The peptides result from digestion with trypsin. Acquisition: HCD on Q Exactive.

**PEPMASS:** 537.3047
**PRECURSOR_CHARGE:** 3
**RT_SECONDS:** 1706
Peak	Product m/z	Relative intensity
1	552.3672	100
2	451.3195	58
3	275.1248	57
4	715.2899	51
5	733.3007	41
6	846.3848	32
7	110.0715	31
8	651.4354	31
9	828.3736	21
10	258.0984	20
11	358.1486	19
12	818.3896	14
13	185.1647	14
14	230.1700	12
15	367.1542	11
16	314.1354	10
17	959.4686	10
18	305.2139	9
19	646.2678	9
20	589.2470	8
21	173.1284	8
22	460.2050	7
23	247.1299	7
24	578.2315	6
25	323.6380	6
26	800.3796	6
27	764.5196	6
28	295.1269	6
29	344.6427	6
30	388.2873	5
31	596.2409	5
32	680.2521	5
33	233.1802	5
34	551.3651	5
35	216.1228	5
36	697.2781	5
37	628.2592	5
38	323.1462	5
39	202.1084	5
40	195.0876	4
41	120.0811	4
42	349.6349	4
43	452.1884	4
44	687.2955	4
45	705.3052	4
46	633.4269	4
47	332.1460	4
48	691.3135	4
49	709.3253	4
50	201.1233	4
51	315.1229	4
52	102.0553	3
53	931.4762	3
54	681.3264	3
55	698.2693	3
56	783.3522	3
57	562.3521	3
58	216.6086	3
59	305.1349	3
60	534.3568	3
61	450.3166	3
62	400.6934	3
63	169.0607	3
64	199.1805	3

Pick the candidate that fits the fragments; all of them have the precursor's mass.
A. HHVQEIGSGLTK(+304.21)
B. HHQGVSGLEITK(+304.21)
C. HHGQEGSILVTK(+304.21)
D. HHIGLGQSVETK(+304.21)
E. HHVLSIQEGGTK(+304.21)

The answer is HHGQEGSILVTK(+304.21), option C.

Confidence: 99%
Identified fragments: 552.3672 y2+, 451.3195 y1+, 275.1248 b2+, 715.2899 b7-H2O+, 733.3007 b7+, 846.3848 b8+, 110.0715 immonium H, 651.4354 y3+, 828.3736 b8-H2O+, 358.1486 b7-H2O++, 818.3896 a8+, 367.1542 b7++, 314.1354 b3-H2O+, 959.4686 b9+, 305.2139 cleaved tag, 646.2678 b6+, 589.2470 b5+, 173.1284 internal SI-CO, 460.2050 b4+, 247.1299 a2+, 323.6380 b6++, 764.5196 y4+, 295.1269 b5++, 628.2592 b6-H2O+, 323.1462 internal HGQ, 195.0876 internal HG, 452.1884 internal HGQE, 705.3052 a7+, 633.4269 y3-H2O+, 332.1460 b3+, 201.1233 internal SI, 315.1229 b6-NH3++, 102.0553 immonium E, 931.4762 a9+, 534.3568 y2-H2O+